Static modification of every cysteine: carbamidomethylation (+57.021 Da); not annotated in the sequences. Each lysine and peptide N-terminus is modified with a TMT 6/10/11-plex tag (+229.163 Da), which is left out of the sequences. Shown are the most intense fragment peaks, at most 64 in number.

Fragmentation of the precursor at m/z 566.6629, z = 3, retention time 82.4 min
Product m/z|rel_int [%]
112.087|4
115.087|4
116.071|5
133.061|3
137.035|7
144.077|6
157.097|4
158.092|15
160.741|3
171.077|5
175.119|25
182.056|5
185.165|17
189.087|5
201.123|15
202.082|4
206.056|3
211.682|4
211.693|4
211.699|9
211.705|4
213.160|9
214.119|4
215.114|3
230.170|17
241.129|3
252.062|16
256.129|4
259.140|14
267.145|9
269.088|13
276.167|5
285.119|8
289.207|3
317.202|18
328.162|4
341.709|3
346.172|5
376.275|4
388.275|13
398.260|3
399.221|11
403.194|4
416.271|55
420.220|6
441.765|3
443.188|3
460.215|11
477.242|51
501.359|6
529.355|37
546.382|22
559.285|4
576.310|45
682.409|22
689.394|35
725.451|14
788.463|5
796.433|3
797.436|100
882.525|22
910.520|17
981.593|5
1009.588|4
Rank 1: SVIH[Oxidation]DIVLVGGSTR
Probability: 0.90
Elemental formula: C71[13C]4H129N20[15N]O23
Calculated monoisotopic mass: 1696.9675 Da
Mass error: -0.4 ppm
Explained intensity: 80%
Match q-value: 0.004
From protein: Heat shock 70 kDa protein cognate 4 (Hsc70-4, P11147)
Protein's organism: Drosophila melanogaster
Measured neutral mass: 1696.967 Da
Peak labels:
797.436 b(5)
416.271 b(2)
477.242 y(5)
576.310 y(6)
529.355 b(3)
689.394 y(7)
175.119 y(1)
682.409 b(4)
882.525 a(6)
317.202 b(1)
910.520 b(6)
230.170 tag ion
185.165 VI-28 internal
158.092 y(1)-17
259.140 y(2)-17
388.275 a(2)
269.088 H[Oxidation]D internal
399.221 b(5)^2
460.215 y(5)-17
213.160 VI internal
267.145 IH[Oxidation] internal
501.359 a(3)
420.220 y(4)
981.593 a(7)
276.167 y(2)
788.463 y(8)
171.077 ST-18 internal
346.172 y(3)-17
189.087 ST internal
1009.588 b(7)
112.087 imm. R-17
559.285 y(6)-17
202.082 GGS internal
157.097 VG internal
403.194 y(4)-17
214.119 VGG internal
398.260 b(2)-18
341.709 b(4)^2
289.207 a(1)

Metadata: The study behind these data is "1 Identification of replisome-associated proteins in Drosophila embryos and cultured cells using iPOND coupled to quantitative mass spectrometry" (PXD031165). The sample is from Drosophila melanogaster. Recorded for this sample: material: whole embryos; time: 3-5 h after egg laying (post-MZT); extract: iPOND streptavidin pull-down of EdU-labelled nascent chromatin; multiplexed conditions: EdU pulse and thymidine chase replicates. Enzyme used for proteolysis: trypsin. MS2 fragmentation method: HCD.